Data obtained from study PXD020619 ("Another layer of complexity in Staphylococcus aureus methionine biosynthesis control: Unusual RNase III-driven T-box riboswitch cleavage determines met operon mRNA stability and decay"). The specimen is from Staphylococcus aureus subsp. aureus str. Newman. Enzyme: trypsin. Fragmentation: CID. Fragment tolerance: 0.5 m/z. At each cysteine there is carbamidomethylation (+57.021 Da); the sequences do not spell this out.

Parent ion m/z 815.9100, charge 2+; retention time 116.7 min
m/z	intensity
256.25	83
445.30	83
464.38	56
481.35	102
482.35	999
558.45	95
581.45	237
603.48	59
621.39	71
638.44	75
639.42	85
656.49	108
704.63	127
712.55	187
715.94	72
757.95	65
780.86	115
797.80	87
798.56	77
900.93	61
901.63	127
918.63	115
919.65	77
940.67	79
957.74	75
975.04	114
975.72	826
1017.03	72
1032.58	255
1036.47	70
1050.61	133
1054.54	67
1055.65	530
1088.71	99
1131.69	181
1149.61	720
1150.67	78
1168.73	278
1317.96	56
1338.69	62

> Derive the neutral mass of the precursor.
In daltons, 1629.805, from (m/z − 1.00728) × 2.

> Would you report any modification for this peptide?
Yes. To report: a heavy SILAC label on K14.

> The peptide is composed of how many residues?
Its length is 14 residues.

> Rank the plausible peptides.
EYGLIDEVMVPETK[Label:13C(6)15N(2)] (0.99)

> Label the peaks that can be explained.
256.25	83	y2
445.30	83	b4-H2O
464.38	56	y4-H2O
481.35	102	none
482.35	999	y4
558.45	95	b5-H2O
581.45	237	y5
603.48	59	none
621.39	71	none
638.44	75	none
639.42	85	none
656.49	108	none
704.63	127	none
712.55	187	y6
715.94	72	none
757.95	65	none
780.86	115	none
797.80	87	none
798.56	77	none
900.93	61	none
901.63	127	b8-H2O
918.63	115	none
919.65	77	none
940.67	79	y8
957.74	75	none
975.04	114	none
975.72	826	none
1017.03	72	none
1032.58	255	b9-H2O
1036.47	70	none
1050.61	133	b9
1054.54	67	none
1055.65	530	y9
1088.71	99	none
1131.69	181	b10-H2O
1149.61	720	b10
1150.67	78	none
1168.73	278	y10
1317.96	56	none
1338.69	62	y12